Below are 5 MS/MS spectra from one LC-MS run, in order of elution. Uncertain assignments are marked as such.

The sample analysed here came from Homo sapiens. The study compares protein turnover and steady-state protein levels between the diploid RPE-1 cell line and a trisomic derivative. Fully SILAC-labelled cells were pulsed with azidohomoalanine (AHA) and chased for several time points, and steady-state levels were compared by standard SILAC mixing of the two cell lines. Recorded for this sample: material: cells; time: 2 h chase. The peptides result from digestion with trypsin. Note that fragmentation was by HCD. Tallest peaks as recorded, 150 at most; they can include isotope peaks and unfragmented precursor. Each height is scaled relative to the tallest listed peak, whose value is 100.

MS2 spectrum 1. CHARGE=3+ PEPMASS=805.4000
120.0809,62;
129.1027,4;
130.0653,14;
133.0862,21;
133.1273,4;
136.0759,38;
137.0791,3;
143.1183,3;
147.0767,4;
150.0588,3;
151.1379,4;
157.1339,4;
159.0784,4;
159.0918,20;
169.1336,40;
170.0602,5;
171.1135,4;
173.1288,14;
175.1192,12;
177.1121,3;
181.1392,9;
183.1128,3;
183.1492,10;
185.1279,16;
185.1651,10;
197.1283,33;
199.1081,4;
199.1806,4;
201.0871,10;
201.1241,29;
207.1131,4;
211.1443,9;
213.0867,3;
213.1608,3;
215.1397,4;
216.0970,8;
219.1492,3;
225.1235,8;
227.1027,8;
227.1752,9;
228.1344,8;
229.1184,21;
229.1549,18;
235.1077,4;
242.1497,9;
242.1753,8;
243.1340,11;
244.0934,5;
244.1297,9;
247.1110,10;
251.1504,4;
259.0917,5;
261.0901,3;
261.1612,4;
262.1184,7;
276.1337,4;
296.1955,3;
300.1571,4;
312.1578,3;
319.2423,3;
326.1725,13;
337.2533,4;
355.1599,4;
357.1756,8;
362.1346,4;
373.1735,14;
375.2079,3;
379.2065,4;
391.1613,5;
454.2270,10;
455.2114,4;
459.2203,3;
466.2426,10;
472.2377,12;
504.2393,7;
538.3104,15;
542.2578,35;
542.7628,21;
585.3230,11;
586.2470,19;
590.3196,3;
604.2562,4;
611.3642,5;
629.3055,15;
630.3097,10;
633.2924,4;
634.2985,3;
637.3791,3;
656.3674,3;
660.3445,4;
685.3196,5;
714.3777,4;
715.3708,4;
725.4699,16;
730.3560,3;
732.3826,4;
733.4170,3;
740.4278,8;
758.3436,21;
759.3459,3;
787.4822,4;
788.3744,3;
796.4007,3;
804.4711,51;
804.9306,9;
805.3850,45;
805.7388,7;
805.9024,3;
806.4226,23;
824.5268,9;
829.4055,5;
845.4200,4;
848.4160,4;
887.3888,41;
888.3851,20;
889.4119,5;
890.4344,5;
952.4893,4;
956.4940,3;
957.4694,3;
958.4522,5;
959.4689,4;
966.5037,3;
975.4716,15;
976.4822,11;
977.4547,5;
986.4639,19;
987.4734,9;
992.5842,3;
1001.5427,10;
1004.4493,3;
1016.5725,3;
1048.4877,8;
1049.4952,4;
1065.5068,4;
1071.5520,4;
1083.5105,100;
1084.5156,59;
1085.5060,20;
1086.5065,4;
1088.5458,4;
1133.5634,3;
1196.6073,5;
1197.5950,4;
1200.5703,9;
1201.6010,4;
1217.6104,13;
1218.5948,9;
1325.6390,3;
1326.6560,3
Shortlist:
- SGVEVLFN(+0.98)ELEIPVEEYSFGR (confidence 0.85)
- SGVEVLFNELEIPVEEYSFGR picked at isotope +1 (confidence 0.15)
The 1 Da shift has two readings: isotope or deamidation.
Organism: Homo sapiens
Annotation under the best match: 120.0809 F immonium, 136.0759 Y immonium, 137.0791 Y immonium isotope, 169.1336 PV-CO internal, 175.1192 y1, 183.1492 IP-CO internal, 185.1651 VL-CO internal, 197.1283 PV internal, 201.1241 VE-CO internal, 207.1131 SF-CO internal, 211.1443 IP internal, 213.1608 VL internal, 215.1397 EL-CO internal, 225.1235 EL-H2O internal, 229.1184 VE internal, 235.1077 SF internal, 243.1340 EL internal, 244.1297 b3, 259.0917 EE internal, 261.1612 LF internal, 326.1725 PVE internal, 355.1599 b4-H2O, 373.1735 b4, 379.2065 y3, 454.2270 b5-H2O, 455.2114 PVEE internal, 466.2426 y4, 472.2377 b5, 542.2578 y9++, 542.7628 y9++ isotope, 585.3230 b6, 629.3055 y5, 630.3097 y5 isotope, 714.3777 b7-H2O, 732.3826 b7, 758.3436 y6, 759.3459 y6 isotope, 829.4055 b8-H2O, 887.3888 y7, 888.3851 y7 isotope, 958.4522 b9-H2O, 986.4639 y8, 987.4734 y8 isotope, 1065.5068 y9-H2O, 1071.5520 b10-H2O, 1083.5105 y9, 1084.5156 y9 isotope, 1196.6073 y10, 1200.5703 b11-H2O, 1218.5948 b11, 1325.6390 y11

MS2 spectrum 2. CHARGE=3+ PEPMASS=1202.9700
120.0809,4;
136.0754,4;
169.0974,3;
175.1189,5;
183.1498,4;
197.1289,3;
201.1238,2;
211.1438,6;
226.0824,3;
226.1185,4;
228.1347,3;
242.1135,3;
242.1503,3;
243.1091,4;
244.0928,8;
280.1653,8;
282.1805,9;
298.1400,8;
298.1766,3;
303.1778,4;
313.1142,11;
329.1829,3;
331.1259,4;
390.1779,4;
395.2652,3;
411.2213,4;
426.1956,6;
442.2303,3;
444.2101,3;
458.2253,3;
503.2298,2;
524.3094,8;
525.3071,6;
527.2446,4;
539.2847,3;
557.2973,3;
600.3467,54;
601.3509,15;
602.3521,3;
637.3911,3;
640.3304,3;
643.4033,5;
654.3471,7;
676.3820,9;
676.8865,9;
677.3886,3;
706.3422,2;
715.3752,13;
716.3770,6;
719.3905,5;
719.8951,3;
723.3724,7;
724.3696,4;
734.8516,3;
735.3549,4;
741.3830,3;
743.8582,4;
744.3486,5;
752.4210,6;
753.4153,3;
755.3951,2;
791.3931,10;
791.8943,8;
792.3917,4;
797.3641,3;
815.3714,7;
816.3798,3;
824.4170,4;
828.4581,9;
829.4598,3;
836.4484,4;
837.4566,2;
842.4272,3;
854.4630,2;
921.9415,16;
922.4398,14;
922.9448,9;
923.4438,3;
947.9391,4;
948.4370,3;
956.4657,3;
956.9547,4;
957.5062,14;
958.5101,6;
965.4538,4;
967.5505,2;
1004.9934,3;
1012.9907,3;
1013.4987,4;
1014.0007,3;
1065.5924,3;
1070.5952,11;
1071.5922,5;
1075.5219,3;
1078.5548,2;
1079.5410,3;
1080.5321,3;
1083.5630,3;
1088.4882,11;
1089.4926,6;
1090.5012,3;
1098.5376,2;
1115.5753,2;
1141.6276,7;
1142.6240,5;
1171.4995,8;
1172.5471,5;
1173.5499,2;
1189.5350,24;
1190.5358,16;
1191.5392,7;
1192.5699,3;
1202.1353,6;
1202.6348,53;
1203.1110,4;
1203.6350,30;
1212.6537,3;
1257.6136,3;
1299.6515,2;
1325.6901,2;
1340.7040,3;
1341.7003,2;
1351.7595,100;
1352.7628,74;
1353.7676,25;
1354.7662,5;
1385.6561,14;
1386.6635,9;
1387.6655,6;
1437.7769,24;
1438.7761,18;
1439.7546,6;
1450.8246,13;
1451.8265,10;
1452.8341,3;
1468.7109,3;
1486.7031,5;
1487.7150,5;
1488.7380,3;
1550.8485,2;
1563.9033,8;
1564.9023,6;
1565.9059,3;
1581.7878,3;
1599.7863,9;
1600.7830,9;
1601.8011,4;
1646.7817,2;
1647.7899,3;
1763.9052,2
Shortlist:
- LGATC(+57.02)GPSAC(+57.02)ITPVTINESLLVPLALEIDPTVQR picked at isotope +1 (confidence 0.80)
- LGATC(+57.02)GPSAC(+57.02)ITPVTIN(+0.98)ESLLVPLALEIDPTVQR (confidence 0.10)
The 1 Da shift has two readings: isotope or deamidation.
Organism: Homo sapiens
Annotation under the best match: 175.1189 y1, 183.1498 PL-CO internal, 197.1289 PV internal, 201.1238 VT internal, 211.1438 PL internal, 226.0824 NE-H2O internal, 228.1347 IN internal, 242.1135 GPS internal, 242.1503 b3, 244.0928 NE internal, 280.1653 TPV-H2O internal, 282.1805 PLA internal, 298.1766 TPV internal, 303.1778 y2, 313.1142 NES-H2O internal, 329.1829 TIN internal, 331.1259 NES internal, 395.2652 PLAL internal, 444.2101 INES internal, 458.2253 TINE internal, 503.2298 b5, 524.3094 PLALE internal, 525.3071 PVTIN internal, 600.3467 y5, 601.3509 y5 isotope, 602.3521 y5 2nd isotope, 637.3911 PLALEI internal, 654.3471 PVTINE internal, 676.3820 y12++, 676.8865 y12++ isotope, 677.3886 y12++ 2nd isotope, 715.3752 y6, 716.3770 y6 isotope, 797.3641 b9-H2O, 815.3714 b9, 816.3798 b9 isotope, 828.4581 y7, 829.4598 y7 isotope, 957.5062 y8, 958.5101 y8 isotope, 1088.4882 b11, 1089.4926 b11 isotope, 1090.5012 b11 2nd isotope, 1141.6276 y10, 1142.6240 y10 isotope, 1189.5350 b12, 1190.5358 b12 isotope, 1191.5392 b12 2nd isotope, 1202.6348 parent+++, 1351.7595 y12, 1352.7628 y12 isotope, 1353.7676 y12 2nd isotope, 1354.7662 y12 3rd isotope, 1385.6561 b14, 1386.6635 b14 isotope, 1387.6655 b14 2nd isotope, 1450.8246 y13, 1451.8265 y13 isotope, 1452.8341 y13 2nd isotope, 1486.7031 b15, 1487.7150 b15 isotope, 1563.9033 y14, 1564.9023 y14 isotope, 1565.9059 y14 2nd isotope, 1581.7878 b16-H2O, 1599.7863 b16, 1600.7830 b16 isotope

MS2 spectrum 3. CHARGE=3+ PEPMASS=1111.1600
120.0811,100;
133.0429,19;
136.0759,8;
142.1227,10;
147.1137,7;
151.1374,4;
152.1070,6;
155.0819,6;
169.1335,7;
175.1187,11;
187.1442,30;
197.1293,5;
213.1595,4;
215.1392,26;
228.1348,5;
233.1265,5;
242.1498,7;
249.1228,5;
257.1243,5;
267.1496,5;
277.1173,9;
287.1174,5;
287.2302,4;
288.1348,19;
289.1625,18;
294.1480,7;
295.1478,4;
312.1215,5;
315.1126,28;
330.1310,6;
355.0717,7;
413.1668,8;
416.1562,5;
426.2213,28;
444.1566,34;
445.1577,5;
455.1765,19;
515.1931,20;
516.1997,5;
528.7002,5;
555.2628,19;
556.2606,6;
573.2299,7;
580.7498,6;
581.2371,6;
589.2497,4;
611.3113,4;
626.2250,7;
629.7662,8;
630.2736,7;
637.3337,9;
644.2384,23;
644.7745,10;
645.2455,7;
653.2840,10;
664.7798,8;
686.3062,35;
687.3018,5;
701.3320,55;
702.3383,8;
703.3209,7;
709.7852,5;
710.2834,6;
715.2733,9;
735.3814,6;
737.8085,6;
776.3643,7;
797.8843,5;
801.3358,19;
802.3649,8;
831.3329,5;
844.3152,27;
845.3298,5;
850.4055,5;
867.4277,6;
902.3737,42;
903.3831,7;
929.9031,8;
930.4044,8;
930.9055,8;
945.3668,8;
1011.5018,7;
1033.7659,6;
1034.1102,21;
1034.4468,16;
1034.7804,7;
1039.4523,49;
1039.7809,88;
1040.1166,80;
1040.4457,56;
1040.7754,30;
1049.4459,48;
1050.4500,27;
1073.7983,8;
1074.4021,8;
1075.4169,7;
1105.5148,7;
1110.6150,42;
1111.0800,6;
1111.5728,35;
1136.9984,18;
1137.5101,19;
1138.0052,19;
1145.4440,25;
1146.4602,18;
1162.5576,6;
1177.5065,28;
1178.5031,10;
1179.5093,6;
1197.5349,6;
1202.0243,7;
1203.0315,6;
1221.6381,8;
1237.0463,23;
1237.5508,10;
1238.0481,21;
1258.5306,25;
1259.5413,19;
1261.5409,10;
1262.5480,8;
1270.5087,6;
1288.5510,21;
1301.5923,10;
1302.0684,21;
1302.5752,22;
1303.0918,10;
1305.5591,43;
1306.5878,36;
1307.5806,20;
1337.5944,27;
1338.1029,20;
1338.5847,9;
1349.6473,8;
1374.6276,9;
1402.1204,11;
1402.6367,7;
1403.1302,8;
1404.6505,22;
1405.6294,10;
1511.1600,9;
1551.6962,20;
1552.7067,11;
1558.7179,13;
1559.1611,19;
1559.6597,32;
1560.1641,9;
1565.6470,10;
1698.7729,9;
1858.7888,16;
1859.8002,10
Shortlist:
- LTPGC(+57.02)EAEAETEAIC(+57.02)FFVQQFTDMEHNR picked at isotope +1 (confidence 0.90)
Organism: Homo sapiens
Annotation: 120.0811 F immonium, 133.0429 C(cam) immonium, 155.0819 PG internal, 175.1187 y1, 187.1442 a2, 197.1293 b2-H2O, 215.1392 b2, 228.1348 VQ internal, 249.1228 FT internal, 257.1243 QQ internal, 289.1625 y2, 312.1215 EAE-H2O internal, 315.1126 PGC(+57.02) internal, 330.1310 EAE internal, 426.2213 y3, 444.1566 PGC(+57.02)E internal, 445.1577 PGC(+57.02)E internal isotope, 455.1765 C(+57.02)FF internal, 515.1931 PGC(+57.02)EA internal, 516.1997 PGC(+57.02)EA internal isotope, 555.2628 y4, 580.7498 y9-NH3++, 589.2497 y9++, 644.2384 PGC(+57.02)EAE internal, 644.7745 y10-NH3++, 645.2455 PGC(+57.02)EAE internal isotope, 653.2840 y10++, 686.3062 y5, 776.3643 y12++, 801.3358 y6, 902.3737 y7, 903.3831 y7 isotope, 929.9031 y14++, 930.4044 y14++ isotope, 930.9055 y14++ 2nd isotope, 1049.4459 y8, 1050.4500 y8 isotope, 1136.9984 y18++, 1137.5101 y18++ isotope, 1138.0052 y18++ 2nd isotope, 1177.5065 y9, 1178.5031 y9 isotope, 1179.5093 y9 2nd isotope, 1237.0463 y20++, 1237.5508 y20++ isotope, 1238.0481 y20++ 2nd isotope, 1270.5087 b12-H2O, 1288.5510 b12, 1301.5923 y21++, 1305.5591 y10, 1404.6505 y11, 1551.6962 y12, 1552.7067 y12 isotope, 1698.7729 y13, 1858.7888 y14, 1859.8002 y14 isotope

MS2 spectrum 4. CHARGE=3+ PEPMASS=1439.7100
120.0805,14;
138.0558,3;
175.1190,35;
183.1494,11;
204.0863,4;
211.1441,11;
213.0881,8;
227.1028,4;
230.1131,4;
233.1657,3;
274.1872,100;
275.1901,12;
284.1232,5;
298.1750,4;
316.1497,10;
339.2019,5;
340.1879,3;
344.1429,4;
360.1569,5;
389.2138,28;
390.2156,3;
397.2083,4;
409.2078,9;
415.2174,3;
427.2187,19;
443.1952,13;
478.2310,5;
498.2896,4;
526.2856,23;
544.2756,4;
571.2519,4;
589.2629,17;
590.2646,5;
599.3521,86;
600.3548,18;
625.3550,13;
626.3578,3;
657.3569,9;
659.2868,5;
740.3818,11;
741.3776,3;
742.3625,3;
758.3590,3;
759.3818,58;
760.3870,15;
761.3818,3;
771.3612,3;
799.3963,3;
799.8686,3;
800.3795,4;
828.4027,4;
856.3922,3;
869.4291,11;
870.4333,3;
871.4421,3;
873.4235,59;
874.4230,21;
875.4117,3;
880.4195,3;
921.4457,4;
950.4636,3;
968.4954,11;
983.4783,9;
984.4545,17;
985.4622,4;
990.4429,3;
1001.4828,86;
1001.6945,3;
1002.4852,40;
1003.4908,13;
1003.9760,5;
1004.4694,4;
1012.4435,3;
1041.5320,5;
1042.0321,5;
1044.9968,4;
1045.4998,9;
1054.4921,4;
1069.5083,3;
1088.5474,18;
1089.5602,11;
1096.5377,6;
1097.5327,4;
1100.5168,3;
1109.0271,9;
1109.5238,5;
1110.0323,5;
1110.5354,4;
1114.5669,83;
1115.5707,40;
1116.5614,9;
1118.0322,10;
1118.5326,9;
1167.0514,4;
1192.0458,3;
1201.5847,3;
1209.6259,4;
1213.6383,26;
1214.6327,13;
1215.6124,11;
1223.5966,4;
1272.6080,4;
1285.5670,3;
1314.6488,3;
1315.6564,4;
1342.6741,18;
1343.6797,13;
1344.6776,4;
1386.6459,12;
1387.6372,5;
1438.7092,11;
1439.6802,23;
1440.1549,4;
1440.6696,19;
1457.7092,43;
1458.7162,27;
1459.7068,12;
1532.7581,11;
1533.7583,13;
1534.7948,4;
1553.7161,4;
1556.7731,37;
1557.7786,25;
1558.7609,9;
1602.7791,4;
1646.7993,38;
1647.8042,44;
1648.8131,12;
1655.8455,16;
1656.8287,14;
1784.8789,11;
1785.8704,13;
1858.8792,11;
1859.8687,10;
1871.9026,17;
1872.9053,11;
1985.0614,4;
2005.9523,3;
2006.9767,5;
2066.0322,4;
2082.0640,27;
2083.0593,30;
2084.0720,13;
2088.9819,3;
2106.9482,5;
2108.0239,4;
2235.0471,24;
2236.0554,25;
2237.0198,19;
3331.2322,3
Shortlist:
- FLGPEIFFHPEFANPDFTQPISEVVDEVIQNC(+57.02)PIDVR picked at isotope +1 (confidence 0.90)
Organism: Homo sapiens
Annotation: 120.0805 F immonium, 175.1190 y1, 183.1494 PI-CO internal, 211.1441 PI internal, 213.0881 PD internal, 227.1028 PE internal, 230.1131 TQ internal, 233.1657 a2, 274.1872 y2, 275.1901 y2 isotope, 284.1232 GPE internal, 298.1750 PIS internal, 316.1497 SEV internal, 339.2019 QPI internal, 340.1879 PEI internal, 344.1429 VDE internal, 360.1569 PDF internal, 389.2138 y3, 390.2156 y3 isotope, 397.2083 LGPE internal, 415.2174 SEVV internal, 427.2187 PISE internal, 526.2856 PISEV internal, 544.2756 b5, 589.2629 PDFTQ internal, 590.2646 PDFTQ internal isotope, 599.3521 y5, 600.3548 y5 isotope, 625.3550 PISEVV internal, 626.3578 PISEVV internal isotope, 657.3569 b6, 742.3625 y6-NH3, 759.3818 y6, 760.3870 y6 isotope, 856.3922 y7-NH3, 873.4235 y7, 874.4230 y7 isotope, 983.4783 y8-H2O, 984.4545 y8-NH3, 985.4622 y8-NH3 isotope, 1001.4828 y8, 1002.4852 y8 isotope, 1003.4908 y8 2nd isotope, 1041.5320 y18++, 1042.0321 y18++ isotope, 1044.9968 b18-H2O++, 1045.4998 b18-NH3++, 1088.5474 b9, 1089.5602 b9 isotope, 1109.0271 b19-H2O++, 1109.5238 b19-H2O++ isotope, 1110.0323 b19-H2O++ 2nd isotope, 1110.5354 b19-H2O++ 3rd isotope, 1114.5669 y9, 1115.5707 y9 isotope, 1118.0322 b19++, 1118.5326 b19++ isotope, 1213.6383 y10, 1214.6327 y10 isotope, 1314.6488 b11, 1315.6564 b11 isotope, 1342.6741 y11, 1343.6797 y11 isotope, 1344.6776 y11 2nd isotope, 1457.7092 y12, 1458.7162 y12 isotope, 1532.7581 b13, 1533.7583 b13 isotope, 1556.7731 y13, 1557.7786 y13 isotope, 1646.7993 b14, 1647.8042 b14 isotope, 1648.8131 b14 2nd isotope, 1655.8455 y14, 1784.8789 y15, 1785.8704 y15 isotope, 1858.8792 b16, 1859.8687 b16 isotope, 1871.9026 y16, 1872.9053 y16 isotope, 2005.9523 b17, 2082.0640 y18, 2083.0593 y18 isotope, 2084.0720 y18 2nd isotope, 2088.9819 b18-H2O, 2235.0471 b19, 2236.0554 b19 isotope

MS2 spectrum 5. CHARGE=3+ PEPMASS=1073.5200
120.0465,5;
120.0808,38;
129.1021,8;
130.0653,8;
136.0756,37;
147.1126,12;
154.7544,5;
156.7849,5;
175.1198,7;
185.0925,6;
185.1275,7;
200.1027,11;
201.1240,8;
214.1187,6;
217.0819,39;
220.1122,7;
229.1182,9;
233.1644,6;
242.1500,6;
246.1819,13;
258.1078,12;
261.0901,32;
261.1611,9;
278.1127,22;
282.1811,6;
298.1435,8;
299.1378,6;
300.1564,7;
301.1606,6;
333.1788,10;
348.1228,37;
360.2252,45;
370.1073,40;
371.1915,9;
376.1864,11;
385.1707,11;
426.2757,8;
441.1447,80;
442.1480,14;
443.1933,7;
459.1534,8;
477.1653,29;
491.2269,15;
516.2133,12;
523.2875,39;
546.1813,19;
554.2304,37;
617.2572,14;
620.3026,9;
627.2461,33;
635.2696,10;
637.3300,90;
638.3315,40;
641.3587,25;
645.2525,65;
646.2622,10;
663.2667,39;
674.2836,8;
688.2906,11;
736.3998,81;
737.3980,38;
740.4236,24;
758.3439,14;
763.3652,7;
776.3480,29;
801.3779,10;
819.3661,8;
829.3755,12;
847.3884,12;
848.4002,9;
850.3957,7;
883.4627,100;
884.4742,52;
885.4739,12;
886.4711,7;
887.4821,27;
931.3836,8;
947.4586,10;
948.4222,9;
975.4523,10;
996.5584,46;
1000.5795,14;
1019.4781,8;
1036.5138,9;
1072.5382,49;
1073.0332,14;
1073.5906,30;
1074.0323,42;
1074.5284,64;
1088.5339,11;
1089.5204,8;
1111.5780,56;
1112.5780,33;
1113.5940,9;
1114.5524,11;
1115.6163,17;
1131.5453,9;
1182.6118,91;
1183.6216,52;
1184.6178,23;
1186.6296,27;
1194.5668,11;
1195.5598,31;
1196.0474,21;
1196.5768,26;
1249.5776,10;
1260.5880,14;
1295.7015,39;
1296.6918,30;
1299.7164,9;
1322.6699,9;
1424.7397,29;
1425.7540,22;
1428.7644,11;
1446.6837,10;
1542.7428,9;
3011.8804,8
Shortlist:
- SEMESVLAQLDNYGQQELADLFVNYNVK picked at isotope +1 (confidence 0.80)
Annotation: 120.0808 F immonium, 129.1021 y1-H2O, 136.0756 Y immonium, 147.1126 y1, 185.1275 LA internal, 200.1027 AQ internal, 201.1240 LD-CO internal, 214.1187 VN internal, 217.0819 b2, 229.1182 LD internal, 233.1644 LF-CO internal, 242.1500 QL internal, 246.1819 y2, 258.1078 QE internal, 261.0901 EM internal, 261.1611 LF internal, 278.1127 NY internal, 300.1564 LAD internal, 348.1228 b3, 360.2252 y3, 371.1915 QEL internal, 376.1864 DLF internal, 459.1534 b4-H2O, 477.1653 b4, 491.2269 VNYN internal, 523.2875 y4, 546.1813 b5-H2O, 620.3026 y5-NH3, 635.2696 a6, 637.3300 y5, 638.3315 y5 isotope, 645.2525 b6-H2O, 663.2667 b6, 736.3998 y6, 737.3980 y6 isotope, 758.3439 b7-H2O, 776.3480 b7, 829.3755 b8-H2O, 847.3884 b8, 883.4627 y7, 975.4523 b9, 996.5584 y8, 1088.5339 b10, 1111.5780 y9, 1112.5780 y9 isotope, 1182.6118 y10, 1183.6216 y10 isotope, 1184.6178 y10 2nd isotope, 1295.7015 y11, 1424.7397 y12, 1425.7540 y12 isotope